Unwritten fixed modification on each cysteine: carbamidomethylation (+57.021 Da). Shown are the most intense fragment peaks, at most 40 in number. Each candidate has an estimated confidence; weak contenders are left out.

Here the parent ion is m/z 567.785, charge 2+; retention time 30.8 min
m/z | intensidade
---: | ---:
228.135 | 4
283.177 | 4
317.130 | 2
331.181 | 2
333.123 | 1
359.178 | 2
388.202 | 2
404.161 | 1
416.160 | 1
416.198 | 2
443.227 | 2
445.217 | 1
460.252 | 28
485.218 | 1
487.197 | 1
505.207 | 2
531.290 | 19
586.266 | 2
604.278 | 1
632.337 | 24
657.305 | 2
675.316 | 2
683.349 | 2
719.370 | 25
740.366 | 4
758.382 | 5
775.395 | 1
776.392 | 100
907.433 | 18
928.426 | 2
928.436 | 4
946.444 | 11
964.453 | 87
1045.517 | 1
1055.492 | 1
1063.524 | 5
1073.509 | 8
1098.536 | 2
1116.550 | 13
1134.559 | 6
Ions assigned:
- 460.252: y4
- 531.290: y5
- 632.337: y6
- 719.370: y7
- 776.392: y8
- 907.433: y9
- 964.453: y10
- 1063.524: y11
- 228.135: b3
- 359.178: b4
- 416.198: b5
- 604.278: b7
- 675.316: b8
- 443.227: y4-NH3
- 758.382: y8-H2O
- 445.217: y9-H2O 2+
- 946.444: y10-H2O
- 1045.517: y11-H2O
- 485.218: b6-H2O
- 586.266: b7-H2O
- 657.305: b8-H2O
- 331.181: a4
- 388.202: a5
- 1134.559: precursor
- 333.123: int. GMGS
Likeliest peptide: AVGMGSTAPTSR
Conf.: very high
Formula: C45H79N15O17S | Calculated mass: 1133.5499 Da | Intensity explained: 88% | Protein match: Internal (Core) protein (A0A6M4B765) | Order taken from the database: P9-R12

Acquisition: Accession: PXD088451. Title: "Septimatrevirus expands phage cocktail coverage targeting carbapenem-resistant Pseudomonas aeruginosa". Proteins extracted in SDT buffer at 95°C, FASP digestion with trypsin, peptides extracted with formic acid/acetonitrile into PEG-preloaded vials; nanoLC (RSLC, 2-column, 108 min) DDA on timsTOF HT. The protease used was trypsin. Which instrument? timsTOF HT.